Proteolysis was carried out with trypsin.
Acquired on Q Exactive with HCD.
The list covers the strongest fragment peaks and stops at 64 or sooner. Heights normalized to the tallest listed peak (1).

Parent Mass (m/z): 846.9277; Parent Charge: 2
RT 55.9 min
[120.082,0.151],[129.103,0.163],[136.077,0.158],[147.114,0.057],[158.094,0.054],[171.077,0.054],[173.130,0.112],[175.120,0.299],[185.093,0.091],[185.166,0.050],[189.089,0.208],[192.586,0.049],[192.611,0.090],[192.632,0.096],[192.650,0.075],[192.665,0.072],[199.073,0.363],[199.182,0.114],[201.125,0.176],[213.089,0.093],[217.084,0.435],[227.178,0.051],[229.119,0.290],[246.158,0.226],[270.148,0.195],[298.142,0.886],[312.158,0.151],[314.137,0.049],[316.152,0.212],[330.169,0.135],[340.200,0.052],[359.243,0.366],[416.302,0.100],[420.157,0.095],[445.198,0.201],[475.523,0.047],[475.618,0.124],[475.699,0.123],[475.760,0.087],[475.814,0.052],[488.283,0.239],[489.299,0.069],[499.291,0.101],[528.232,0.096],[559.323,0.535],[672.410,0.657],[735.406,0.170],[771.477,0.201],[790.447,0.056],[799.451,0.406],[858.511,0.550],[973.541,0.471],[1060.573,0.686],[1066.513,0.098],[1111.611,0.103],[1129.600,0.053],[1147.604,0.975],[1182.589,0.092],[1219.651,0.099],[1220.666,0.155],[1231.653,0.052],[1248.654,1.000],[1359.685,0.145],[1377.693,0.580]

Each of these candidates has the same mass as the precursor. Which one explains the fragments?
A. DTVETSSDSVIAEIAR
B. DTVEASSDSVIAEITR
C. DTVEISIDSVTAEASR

DTVETSSDSVIAEIAR (A).

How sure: near certain, 99%
Assigned peaks: 158.094 is y_1-NH3 | 173.130 is internal-TV-CO | 175.120 is y_1 | 189.089 is a_2 | 199.073 is b_2-H2O | 201.125 is internal-TV | 217.084 is b_2 | 229.119 is internal-VE | 246.158 is y_2 | 298.142 is b_3-H2O | 312.158 is internal-TVE-H2O | 316.152 is b_3 | 330.169 is internal-TVE | 359.243 is y_3 | 445.198 is b_4 | 488.283 is y_4 | 528.232 is b_5-H2O | 559.323 is y_5 | 672.410 is y_6 | 771.477 is y_7 | 858.511 is y_8 | 973.541 is y_9 | 1060.573 is y_10 | 1129.600 is y_11-H2O | 1147.604 is y_11 | 1248.654 is y_12 | 1359.685 is y_13-H2O | 1377.693 is y_13